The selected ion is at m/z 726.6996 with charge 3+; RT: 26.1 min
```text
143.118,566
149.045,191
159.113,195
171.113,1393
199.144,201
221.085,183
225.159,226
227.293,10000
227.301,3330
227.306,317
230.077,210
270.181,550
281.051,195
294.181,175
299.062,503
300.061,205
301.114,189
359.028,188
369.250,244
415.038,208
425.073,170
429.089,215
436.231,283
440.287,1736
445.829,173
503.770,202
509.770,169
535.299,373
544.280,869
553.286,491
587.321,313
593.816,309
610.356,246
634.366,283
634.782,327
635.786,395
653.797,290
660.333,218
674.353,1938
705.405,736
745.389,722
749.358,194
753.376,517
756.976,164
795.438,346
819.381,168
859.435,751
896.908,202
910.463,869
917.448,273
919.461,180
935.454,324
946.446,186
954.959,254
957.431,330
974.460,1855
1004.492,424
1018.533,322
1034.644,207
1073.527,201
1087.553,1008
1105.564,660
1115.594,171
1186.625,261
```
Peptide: VAVVQHAPSESVDNASM[Oxidation]PPVK
Reliability: high
Calculated monoisotopic mass: 2177.0787 Da
Mass error: -0.8 ppm
Bonds covered: 13 of 20
Source protein: Collagen alpha-3(VI) chain (COL6A3, P12111)
Measured neutral mass: 2177.077 Da
Order not shown by the fragments: V1-A2, Q5-H6, P8-E10, P18-K21
Peaks accounted for:
143.118 a2
171.113 b2
199.144 internal-VV
230.077 internal-DN
270.181 b3
294.181 internal-PPV
301.114 internal-DNA
369.250 b4
436.231 internal-VQHA
440.287 y4
509.770 b10++
544.280 b11-H2O++
553.286 b11++
587.321 y5
593.816 b12-H2O++
610.356 y6-CH4SO
634.366 b6
660.333 b13++
674.353 y6
705.405 b7
745.389 y7
795.438 y8-CH4SO
859.435 y8
896.908 y17-NH3++
910.463 y9-CH4SO
946.446 y18-NH3++
954.959 y18++
957.431 y9-NH3
974.460 y9
1004.492 y19++
1018.533 b10
1073.527 y10
1087.553 b11-H2O
1105.564 b11
1186.625 b12-H2O

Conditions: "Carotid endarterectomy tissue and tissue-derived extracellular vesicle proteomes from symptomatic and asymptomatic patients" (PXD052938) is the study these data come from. Material from Homo sapiens was analysed. Cleaved with trypsin. For these measurements the instrument was Orbitrap Exploris 480 and fragmentation was done by HCD.